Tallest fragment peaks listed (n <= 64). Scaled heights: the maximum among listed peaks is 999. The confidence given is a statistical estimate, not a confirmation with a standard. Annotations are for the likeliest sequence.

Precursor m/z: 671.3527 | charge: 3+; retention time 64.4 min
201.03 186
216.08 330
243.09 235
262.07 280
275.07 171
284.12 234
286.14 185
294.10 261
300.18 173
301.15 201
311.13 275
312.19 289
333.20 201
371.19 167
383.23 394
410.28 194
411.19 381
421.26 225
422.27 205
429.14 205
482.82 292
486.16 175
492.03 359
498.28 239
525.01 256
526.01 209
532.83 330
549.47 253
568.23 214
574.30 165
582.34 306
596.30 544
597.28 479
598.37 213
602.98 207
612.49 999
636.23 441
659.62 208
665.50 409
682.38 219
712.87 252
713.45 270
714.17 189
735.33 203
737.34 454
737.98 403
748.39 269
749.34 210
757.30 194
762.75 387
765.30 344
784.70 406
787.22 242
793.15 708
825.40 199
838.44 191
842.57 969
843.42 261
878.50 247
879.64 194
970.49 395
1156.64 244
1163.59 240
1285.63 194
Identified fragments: 842.57 = y(16)(2+) or y(8); 793.15 = y(15)(2+); 596.30 = b(6)-H2O; 737.34 = b(14)-H2O(2+); 665.50 = precursor-H2O(3+); 970.49 = y(9); 411.19 = b(4)-NH3; 216.08 = b(2); 312.19 = b(3)-NH3; 311.13 = b(3)-H2O; 1156.64 = y(11); 301.15 = a(3); 825.40 = y(8)-NH3; 410.28 = b(4)-H2O; 1285.63 = y(12); 757.30 = y(14)(2+); 838.44 = b(8)-H2O; 486.16 = y(9)(2+); 275.07 = y(3)
Possible peptides: {"QSIVADIESVKPSHVFNAA": "firm"}
Precursor mass error: -0.6 ppm
Explained intensity: 34%
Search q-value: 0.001
Neutral mass: 2011.036 Da

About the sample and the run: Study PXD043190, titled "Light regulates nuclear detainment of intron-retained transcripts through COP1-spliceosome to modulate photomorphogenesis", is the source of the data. The origin of the sample is Arabidopsis thaliana. The sample: genotype: DCS5 overexpression (YFP tag); treatment: immunoprecipitation bait DCS5 (YFP tag). Protease used: trypsin. The fragmentation method was HCD, and the measurements were made on Orbitrap Fusion. The fragment scans are low resolution (about ±0.5 m/z).